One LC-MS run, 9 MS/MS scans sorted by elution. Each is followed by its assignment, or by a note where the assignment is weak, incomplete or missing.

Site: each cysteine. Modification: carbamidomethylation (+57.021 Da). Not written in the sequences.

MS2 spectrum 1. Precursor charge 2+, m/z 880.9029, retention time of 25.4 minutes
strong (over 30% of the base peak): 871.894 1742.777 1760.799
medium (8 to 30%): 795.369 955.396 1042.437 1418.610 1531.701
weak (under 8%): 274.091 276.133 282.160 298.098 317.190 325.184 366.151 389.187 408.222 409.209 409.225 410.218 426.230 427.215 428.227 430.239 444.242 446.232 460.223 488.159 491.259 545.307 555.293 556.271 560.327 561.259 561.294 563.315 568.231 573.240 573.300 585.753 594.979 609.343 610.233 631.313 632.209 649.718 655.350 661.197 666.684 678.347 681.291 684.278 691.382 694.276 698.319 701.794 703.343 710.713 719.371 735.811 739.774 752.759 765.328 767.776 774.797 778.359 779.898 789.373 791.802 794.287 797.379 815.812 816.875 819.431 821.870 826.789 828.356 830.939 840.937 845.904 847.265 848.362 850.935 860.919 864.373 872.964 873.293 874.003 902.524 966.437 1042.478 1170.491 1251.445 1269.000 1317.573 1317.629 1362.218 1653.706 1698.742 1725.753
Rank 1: QTITFQSCPHDEAAR (99%)
Ion assignments: 317.190 is y3, 446.232 is y4, 561.259 is y5, 698.319 is y6, 795.369 is y7, 955.396 is y8, 1042.437 is y9, 1170.491 is y10, 585.753 is y10^2, 1317.573 is y11, 1418.610 is y12, 1531.701 is y13, 816.875 is y14^2, 444.242 is b4, 719.371 is b6, 966.437 is b8, 428.227 is y4-H2O, 681.291 is y6-NH3, 778.359 is y7-NH3, 389.187 is y7-H2O^2, 325.184 is b3-H2O, 426.230 is b4-H2O, 427.215 is b4-NH3, 573.300 is b5-H2O, 789.373 is b7-NH3, 871.894 is precursor-H2O^2, 1760.799 is precursor

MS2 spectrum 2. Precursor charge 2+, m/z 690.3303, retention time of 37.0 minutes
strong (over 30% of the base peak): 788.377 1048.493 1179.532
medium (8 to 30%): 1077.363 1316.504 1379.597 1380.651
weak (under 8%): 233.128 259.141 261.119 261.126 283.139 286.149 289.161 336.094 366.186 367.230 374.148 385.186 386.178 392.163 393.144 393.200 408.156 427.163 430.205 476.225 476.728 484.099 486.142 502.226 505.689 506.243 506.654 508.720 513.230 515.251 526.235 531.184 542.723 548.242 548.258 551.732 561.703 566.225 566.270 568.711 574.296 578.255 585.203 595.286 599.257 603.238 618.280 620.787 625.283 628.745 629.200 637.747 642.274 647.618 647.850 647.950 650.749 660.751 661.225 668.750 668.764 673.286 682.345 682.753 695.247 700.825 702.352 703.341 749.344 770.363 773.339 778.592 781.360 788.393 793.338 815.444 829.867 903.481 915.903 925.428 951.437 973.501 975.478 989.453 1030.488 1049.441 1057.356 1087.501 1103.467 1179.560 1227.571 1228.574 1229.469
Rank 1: SIMPYPGQTEEK (99%)
Ion assignments: 506.243 is y4, 788.377 is y7, 951.437 is y8, 476.225 is y8^2, 1048.493 is y9, 1179.532 is y10, 975.478 is b9, 770.363 is y7-H2O, 386.178 is y7-NH3^2, 1030.488 is y9-H2O, 283.139 is int(PGQ), 392.163 is int(MPY), 513.230 is int(PGQTE), 642.274 is int(PGQTEE), 476.728 is y8^2 iso1

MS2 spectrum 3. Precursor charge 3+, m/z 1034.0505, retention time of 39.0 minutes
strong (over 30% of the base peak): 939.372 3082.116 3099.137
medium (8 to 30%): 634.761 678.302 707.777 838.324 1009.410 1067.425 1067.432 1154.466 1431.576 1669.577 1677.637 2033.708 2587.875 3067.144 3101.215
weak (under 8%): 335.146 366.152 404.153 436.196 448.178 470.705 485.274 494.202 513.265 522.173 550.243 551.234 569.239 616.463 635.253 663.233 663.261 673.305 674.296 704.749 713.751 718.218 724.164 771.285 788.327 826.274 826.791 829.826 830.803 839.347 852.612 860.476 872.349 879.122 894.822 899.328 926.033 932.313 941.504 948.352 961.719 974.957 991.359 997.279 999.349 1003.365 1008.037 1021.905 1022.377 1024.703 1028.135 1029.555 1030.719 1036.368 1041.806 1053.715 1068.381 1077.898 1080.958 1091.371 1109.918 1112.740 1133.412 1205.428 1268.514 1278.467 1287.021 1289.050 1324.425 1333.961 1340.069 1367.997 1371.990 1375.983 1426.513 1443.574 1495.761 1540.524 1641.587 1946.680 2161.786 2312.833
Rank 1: INDGICDCCDTTDEYNSGATCQNTCR (99%)
Ion assignments: 335.146 is y2, 436.196 is y3, 550.243 is y4, 678.302 is y5, 838.324 is y6, 939.372 is y7, 1067.432 is y9, 1154.466 is y10, 1268.514 is y11, 634.761 is y11^2, 1431.576 is y12, 2312.833 is y19, 2587.875 is y21, 513.265 is b5, 673.305 is b6, 788.327 is b7, 948.352 is b8, 1540.524 is b13, 1669.577 is b14, 1946.680 is b16, 2033.708 is b17, 2161.786 is b19, 707.777 is y12-NH3^2, 829.826 is y14-NH3^2, 1068.381 is y18-NH3^2, 1205.428 is y20-H2O^2, 771.285 is b7-NH3, 1091.371 is b9-NH3, 485.274 is a5, 1641.587 is a14

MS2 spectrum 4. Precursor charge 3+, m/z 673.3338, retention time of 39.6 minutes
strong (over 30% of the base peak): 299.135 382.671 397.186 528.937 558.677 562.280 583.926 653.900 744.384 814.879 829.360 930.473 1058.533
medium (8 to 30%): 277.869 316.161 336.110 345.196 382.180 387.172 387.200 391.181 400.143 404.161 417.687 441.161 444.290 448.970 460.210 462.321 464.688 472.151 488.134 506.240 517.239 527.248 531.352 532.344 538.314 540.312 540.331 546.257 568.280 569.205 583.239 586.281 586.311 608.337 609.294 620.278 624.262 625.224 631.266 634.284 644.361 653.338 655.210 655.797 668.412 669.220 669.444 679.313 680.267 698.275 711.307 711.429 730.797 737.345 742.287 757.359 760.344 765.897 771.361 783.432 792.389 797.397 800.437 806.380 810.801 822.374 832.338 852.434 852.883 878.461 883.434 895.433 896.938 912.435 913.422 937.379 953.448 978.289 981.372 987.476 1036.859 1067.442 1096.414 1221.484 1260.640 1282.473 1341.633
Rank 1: LDSTNTQSLQM[Oxidation]DHASLLK (99%)
Ion assignments: 531.352 is y5, 668.412 is y6, 783.432 is y7, 930.473 is y8, 1058.533 is y9, 586.311 is y10^2, 744.384 is y13^2, 895.433 is y16^2, 760.344 is b7, 792.389 is y14-H2O^2, 829.360 is b8-H2O

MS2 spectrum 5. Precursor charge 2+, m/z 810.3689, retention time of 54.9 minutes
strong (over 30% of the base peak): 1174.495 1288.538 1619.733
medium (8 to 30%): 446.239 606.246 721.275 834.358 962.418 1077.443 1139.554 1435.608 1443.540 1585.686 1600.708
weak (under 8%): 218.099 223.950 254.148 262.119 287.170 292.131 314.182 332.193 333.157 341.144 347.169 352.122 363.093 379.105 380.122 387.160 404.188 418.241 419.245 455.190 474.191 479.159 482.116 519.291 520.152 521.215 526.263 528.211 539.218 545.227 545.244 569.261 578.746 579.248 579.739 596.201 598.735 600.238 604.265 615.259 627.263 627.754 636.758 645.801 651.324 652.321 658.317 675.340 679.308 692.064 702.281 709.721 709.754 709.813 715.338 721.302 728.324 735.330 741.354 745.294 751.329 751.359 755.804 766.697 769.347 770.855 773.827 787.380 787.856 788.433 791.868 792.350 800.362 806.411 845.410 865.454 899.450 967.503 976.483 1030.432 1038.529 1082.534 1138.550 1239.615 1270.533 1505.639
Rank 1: LAFNPDQLDSDGDGR (50%) / LAFNPDQIDSDGDGR (50%)
The sequence fits with Ile and with Leu.
Ion assignments (first sequence): 347.169 is y3, 404.188 is y4, 606.246 is y6, 721.275 is y7, 834.358 is y8, 962.418 is y9, 1077.443 is y10, 1174.495 is y11, 1288.538 is y12, 1435.608 is y13, 332.193 is b3, 446.239 is b4, 658.317 is b6, 387.160 is y4-NH3, 578.746 is y11-H2O^2, 1270.533 is y12-H2O, 526.263 is b5-NH3, 769.347 is b7-NH3, 1619.733 is precursor, 262.119 is int(FN), 333.157 is int(AFN), 341.144 is int(PDQ), 455.190 is int(NPDQ), 579.248 is y11-H2O^2 iso1

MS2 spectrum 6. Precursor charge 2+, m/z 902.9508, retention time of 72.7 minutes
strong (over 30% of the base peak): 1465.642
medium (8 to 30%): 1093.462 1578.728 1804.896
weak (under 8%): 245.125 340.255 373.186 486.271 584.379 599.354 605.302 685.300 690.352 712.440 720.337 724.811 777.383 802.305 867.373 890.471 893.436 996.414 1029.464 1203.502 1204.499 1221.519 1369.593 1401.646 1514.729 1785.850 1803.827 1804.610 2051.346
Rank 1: LLLPFQPEM[Oxidation]DGCIQK (99%)
Ion assignments: 605.302 is y5, 720.337 is y6, 867.373 is y7, 996.414 is y8, 1093.462 is y9, 1221.519 is y10, 1465.642 is y12, 1578.728 is y13, 340.255 is b3, 584.379 is b5, 712.440 is b6, 1029.464 is y9-CH4SO, 1203.502 is y10-H2O, 1204.499 is y10-NH3, 1401.646 is y12-CH4SO, 724.811 is y12-NH3^2, 1514.729 is y13-CH4SO, 1804.896 is precursor, 373.186 is int(PFQ), 486.271 is int(LPFQ)

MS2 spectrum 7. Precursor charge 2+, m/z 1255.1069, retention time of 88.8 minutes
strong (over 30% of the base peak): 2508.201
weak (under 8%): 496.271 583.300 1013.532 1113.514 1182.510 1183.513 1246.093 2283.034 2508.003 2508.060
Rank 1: ILGPNSM[Oxidation]LSVLDAPESCGYSLNR (60%)
Ion assignments: 1182.510 is y10, 1113.514 is y20^2, 2283.034 is y21, 1246.093 is precursor-H2O^2, 1183.513 is y10 iso1

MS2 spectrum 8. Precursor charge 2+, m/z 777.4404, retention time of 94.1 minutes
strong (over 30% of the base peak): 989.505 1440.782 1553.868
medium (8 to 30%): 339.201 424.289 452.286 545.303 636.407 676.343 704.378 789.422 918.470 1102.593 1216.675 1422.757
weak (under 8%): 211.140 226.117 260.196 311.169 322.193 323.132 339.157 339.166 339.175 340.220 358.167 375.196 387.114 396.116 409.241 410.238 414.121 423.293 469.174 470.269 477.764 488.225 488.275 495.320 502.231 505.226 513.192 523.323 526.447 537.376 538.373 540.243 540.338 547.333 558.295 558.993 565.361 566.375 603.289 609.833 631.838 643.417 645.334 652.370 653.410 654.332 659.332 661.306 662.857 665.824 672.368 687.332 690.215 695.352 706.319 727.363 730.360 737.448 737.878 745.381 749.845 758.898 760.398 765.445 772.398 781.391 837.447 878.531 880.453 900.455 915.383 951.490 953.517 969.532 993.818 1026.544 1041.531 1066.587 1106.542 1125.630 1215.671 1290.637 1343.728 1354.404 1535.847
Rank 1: IPQLIAEIMGLNNK (99%)
Ion assignments: 375.196 is y3, 488.275 is y4, 545.303 is y5, 676.343 is y6, 789.422 is y7, 918.470 is y8, 989.505 is y9, 1102.593 is y10, 1215.671 is y11, 1343.728 is y12, 672.368 is y12^2, 1440.782 is y13, 211.140 is b2, 339.201 is b3, 452.286 is b4, 565.361 is b5, 636.407 is b6, 765.445 is b7, 878.531 is b8, 1066.587 is b10, 358.167 is y3-NH3, 470.269 is y4-H2O, 772.398 is y7-NH3, 900.455 is y8-H2O, 1422.757 is y13-H2O, 424.289 is a4, 537.376 is a5, 737.448 is a7, 1553.868 is precursor, 226.117 is int(PQ), 523.323 is int(PQLIA)

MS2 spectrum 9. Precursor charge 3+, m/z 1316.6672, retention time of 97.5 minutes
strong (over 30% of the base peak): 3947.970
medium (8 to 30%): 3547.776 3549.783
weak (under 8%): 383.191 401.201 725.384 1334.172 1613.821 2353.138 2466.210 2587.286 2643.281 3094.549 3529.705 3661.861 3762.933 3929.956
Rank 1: DATLPNLELDSISLLGANGPHCNAIGTTSVFAIYQFK (60%)
Ion assignments: 2353.138 is y22, 2466.210 is y23, 3094.549 is y29, 3547.776 is y33, 401.201 is b4, 725.384 is b7, 2587.286 is b25, 383.191 is b4-H2O, 3947.970 is precursor

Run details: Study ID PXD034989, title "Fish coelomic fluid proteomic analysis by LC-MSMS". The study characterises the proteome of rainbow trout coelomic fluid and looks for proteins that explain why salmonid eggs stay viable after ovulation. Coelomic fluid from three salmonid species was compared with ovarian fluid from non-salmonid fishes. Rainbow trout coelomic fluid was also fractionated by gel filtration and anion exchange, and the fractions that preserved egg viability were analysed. Cleavage enzyme: trypsin. The mass spectrometer was timsTOF Pro.